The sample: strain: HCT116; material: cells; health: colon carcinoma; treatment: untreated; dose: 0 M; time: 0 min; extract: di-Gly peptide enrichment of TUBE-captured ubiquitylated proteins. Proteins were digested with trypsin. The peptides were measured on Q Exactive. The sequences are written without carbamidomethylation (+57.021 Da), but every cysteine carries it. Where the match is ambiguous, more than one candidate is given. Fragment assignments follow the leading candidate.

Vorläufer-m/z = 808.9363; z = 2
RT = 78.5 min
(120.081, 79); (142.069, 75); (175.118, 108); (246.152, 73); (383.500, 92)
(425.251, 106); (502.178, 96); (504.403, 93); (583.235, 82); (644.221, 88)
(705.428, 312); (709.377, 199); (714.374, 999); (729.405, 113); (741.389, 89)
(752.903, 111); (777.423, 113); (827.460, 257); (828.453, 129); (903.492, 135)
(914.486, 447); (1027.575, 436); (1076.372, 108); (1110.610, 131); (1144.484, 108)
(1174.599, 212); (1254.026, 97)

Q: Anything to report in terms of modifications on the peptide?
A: Yes, as follows: a diglycine remnant of ubiquitin on K3 and oxidation on M4.

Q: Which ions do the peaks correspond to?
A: y1 +R (175.118), y2 +A (246.152), y6 (714.374), y7 +L (827.460), y8 +S (914.486), y9 +L (1027.575), y10 +M(ox) (1174.599), b7 (903.492), y10-CH4SO (1110.610), b3-H2O (425.251)

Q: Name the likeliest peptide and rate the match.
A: LSK(gg)M(ox)LSLPEELAR
Match probability: 0.99
Other possibilities: nothing close

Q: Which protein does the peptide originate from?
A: [Pyruvate dehydrogenase [acetyl-transferring]]-phosphatase 1, mitochondrial (PDP1, Q9P0J1), residues 500 to 512.